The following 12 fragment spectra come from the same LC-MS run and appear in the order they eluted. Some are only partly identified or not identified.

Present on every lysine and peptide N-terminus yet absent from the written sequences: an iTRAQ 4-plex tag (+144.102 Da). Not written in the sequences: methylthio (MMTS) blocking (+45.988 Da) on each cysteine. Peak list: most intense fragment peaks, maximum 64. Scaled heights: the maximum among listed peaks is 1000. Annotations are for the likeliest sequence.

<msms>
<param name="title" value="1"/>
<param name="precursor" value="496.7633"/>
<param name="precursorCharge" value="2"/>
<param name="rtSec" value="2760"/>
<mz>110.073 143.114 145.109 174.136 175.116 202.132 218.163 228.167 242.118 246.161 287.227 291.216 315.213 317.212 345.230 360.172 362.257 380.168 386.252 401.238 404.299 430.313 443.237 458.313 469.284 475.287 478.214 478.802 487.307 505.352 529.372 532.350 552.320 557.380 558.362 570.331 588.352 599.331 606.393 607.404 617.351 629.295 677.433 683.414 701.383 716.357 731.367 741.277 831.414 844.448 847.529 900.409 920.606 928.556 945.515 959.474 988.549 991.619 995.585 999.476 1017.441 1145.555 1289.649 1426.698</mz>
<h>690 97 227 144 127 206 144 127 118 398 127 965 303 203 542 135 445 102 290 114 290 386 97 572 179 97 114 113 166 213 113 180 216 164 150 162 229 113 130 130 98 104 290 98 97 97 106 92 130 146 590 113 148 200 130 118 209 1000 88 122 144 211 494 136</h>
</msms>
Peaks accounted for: no ion series assigned
Peptide call: not identified

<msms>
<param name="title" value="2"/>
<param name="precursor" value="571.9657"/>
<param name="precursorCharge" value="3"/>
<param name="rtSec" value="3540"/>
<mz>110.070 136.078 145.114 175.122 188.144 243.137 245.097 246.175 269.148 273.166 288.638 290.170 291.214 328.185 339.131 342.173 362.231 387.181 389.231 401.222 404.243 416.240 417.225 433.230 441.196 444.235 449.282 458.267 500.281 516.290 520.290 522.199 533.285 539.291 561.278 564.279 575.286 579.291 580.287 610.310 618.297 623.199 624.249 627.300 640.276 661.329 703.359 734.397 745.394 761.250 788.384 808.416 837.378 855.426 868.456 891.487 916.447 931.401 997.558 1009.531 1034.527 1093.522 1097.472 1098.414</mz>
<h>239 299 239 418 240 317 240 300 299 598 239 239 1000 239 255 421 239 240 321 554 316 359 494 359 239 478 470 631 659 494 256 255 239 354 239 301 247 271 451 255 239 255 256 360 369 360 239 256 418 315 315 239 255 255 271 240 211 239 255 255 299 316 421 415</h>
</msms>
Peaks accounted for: no ion series assigned
Peptide call: no peptide assigned

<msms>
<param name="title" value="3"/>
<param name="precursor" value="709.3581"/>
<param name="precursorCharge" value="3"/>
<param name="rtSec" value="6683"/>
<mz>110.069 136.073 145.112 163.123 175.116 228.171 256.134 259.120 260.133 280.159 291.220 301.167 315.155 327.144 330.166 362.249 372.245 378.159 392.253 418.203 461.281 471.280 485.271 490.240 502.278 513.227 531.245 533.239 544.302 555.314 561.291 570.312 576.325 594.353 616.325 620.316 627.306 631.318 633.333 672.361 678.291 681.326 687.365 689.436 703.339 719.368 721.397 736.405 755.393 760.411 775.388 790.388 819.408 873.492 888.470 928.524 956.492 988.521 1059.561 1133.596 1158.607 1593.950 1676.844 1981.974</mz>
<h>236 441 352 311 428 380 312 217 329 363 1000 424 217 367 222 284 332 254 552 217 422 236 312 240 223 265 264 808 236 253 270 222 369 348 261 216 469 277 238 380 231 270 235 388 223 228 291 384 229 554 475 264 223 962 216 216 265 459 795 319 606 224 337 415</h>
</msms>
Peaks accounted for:
| m/z | ion |
|---|---|
| 175.116 | y1 |
| 760.411 | y7 |
| 873.492 | y8 |
| 988.521 | y9 |
| 1059.561 | y10 |
| 1158.607 | y11 |
| 260.133 | b1 |
| 418.203 | b3 |
| 533.239 | b4 |
| 627.306 | b9 2+ |
| 678.291 | b5-H2O |
| 561.291 | b8-NH3 2+ |
| 775.388 | b12-NH3 2+ |
| 136.073 | immonium Y |
Peptide call: DSADYKVADISLAAWGR (confidence 0.90)

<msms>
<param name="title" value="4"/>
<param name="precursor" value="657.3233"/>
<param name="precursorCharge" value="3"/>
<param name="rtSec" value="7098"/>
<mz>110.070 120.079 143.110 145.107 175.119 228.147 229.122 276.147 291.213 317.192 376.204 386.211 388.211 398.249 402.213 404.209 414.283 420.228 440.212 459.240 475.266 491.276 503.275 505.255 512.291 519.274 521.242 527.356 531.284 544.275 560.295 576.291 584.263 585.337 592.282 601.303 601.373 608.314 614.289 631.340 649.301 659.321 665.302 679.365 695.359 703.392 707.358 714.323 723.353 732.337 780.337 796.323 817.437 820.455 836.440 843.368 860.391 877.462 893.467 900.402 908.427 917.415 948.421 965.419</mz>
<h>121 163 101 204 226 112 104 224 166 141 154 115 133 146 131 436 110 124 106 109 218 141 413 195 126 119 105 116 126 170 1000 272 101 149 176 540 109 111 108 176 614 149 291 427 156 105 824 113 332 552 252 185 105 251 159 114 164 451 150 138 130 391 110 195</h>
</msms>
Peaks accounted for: no ion series assigned
Peptide call: no peptide assigned

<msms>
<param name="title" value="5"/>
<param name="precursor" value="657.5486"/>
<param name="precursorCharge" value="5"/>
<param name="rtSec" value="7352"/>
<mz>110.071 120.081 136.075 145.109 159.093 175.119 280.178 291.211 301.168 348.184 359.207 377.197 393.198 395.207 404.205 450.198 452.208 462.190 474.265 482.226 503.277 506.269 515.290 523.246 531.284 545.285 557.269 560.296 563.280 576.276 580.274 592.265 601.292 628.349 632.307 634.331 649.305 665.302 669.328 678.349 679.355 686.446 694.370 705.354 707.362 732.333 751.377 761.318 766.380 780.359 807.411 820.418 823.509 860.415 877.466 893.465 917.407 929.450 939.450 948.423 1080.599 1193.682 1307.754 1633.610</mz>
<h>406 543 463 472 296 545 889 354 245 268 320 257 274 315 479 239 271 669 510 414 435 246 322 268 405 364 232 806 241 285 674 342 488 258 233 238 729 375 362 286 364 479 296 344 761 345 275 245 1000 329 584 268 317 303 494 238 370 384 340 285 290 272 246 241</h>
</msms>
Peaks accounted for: no ion series assigned
Peptide call: unidentified

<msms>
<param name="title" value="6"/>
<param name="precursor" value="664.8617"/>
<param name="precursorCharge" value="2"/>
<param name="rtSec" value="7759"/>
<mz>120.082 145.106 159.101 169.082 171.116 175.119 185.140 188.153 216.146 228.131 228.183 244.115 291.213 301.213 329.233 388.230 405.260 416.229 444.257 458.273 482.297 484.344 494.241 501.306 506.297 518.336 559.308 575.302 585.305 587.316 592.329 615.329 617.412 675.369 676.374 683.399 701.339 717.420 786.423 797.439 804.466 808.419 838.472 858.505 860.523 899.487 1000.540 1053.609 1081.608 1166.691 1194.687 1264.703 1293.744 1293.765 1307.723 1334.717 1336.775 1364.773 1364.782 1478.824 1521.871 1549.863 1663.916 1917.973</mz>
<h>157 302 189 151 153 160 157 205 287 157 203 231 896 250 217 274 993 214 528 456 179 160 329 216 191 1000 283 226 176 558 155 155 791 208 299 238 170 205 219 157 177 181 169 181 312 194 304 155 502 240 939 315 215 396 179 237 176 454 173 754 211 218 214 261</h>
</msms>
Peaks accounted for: no ion series assigned
Peptide call: unknown
Part of the spectrum fits: AIEEPLRQIVANAGGEGSVVLNK, charge 4, m/z 663.87; its peaks: y1 291.213, b2 329.233, y2 405.260, b3 458.273, b4 587.316, y4 617.412, b8 1081.608, b10 1293.765, b15 1663.916

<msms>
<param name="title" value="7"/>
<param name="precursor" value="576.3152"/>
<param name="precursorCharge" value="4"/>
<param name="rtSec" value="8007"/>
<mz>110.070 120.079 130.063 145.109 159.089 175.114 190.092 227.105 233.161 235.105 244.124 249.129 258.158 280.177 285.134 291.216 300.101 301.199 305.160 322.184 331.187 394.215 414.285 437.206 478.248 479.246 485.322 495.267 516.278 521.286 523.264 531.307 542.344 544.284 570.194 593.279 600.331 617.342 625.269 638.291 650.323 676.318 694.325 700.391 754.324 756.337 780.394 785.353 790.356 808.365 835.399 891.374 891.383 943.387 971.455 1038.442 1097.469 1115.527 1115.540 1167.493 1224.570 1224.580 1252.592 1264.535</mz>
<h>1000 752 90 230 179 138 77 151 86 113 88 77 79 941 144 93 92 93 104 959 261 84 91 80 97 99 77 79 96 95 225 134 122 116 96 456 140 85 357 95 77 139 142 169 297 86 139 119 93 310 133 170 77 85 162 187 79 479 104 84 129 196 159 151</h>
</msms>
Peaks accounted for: no ion series assigned
Peptide call: no reliable match

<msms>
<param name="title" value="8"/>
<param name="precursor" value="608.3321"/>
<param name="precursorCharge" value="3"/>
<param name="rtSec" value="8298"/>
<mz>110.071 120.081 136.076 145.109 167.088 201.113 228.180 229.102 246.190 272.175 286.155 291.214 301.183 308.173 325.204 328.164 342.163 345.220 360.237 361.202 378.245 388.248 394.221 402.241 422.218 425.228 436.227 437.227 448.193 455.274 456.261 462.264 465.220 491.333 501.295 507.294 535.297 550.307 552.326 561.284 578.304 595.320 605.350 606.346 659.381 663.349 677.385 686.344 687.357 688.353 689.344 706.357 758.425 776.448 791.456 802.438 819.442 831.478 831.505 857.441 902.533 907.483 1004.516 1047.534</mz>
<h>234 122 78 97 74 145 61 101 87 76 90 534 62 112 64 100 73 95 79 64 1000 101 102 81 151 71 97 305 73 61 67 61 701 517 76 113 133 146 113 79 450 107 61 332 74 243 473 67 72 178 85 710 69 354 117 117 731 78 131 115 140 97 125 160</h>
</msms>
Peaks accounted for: no ion series assigned
Peptide call: unknown

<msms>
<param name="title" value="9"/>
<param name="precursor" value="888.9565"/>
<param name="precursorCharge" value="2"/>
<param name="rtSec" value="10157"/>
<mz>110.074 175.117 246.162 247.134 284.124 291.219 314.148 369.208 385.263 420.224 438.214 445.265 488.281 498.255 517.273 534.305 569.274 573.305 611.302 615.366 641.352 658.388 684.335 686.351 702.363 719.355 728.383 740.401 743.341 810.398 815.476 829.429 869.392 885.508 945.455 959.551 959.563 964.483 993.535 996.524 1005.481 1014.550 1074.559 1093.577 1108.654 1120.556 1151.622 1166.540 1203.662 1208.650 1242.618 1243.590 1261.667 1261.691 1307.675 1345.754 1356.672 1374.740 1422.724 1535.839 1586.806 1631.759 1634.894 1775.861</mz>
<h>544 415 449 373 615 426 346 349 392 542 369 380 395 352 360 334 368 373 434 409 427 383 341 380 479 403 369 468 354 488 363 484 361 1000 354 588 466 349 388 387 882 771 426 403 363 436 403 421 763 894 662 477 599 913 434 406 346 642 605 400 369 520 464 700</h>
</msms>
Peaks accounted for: no ion series assigned
Peptide call: no peptide assigned

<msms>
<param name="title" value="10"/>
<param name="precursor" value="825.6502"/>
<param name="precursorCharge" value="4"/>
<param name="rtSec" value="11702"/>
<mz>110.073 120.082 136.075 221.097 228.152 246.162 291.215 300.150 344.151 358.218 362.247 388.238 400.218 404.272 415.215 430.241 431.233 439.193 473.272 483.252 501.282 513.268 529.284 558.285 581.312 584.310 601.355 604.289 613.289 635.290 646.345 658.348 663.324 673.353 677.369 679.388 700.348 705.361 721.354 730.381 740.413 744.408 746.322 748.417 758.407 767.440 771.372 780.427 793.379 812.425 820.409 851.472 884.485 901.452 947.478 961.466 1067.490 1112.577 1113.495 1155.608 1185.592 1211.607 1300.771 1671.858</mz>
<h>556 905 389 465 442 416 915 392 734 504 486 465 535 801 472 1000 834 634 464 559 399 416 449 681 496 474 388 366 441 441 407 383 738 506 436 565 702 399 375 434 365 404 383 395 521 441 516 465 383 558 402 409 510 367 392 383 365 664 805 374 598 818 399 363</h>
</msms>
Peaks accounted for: no ion series assigned
Peptide call: unassigned

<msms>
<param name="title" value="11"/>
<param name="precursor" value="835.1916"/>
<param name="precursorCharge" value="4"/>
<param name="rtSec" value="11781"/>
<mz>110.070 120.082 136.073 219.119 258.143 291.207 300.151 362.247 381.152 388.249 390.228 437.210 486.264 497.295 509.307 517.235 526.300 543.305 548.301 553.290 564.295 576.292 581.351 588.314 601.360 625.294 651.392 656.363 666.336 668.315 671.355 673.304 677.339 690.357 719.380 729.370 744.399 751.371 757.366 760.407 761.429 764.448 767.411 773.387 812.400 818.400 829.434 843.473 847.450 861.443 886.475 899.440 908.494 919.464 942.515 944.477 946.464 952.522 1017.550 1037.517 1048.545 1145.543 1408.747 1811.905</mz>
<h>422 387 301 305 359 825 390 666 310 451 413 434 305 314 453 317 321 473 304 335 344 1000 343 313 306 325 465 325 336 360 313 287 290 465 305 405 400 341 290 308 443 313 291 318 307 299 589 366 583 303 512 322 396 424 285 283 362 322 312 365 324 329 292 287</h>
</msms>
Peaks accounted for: no ion series assigned
Peptide call: not identified

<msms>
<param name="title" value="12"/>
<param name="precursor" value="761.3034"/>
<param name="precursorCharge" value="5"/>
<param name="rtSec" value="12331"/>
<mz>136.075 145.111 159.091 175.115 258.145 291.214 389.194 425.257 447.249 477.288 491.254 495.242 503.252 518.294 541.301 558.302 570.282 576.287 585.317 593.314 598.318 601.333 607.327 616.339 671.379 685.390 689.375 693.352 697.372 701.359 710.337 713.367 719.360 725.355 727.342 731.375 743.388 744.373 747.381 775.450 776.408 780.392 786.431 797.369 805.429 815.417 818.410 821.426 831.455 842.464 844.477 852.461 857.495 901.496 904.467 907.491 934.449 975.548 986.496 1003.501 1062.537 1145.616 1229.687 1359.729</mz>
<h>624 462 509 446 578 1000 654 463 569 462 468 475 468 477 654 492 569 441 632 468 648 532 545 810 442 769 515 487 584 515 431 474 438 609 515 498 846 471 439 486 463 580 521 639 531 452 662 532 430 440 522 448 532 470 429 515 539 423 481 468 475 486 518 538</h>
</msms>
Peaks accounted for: no ion series assigned
Peptide call: unknown

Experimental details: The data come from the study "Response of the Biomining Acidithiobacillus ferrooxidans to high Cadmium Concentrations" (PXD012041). Organism(s): Acidithiobacillus ferrooxidans ATCC 53993. Cleaved with trypsin. The spectra were recorded on TripleTOF 5600.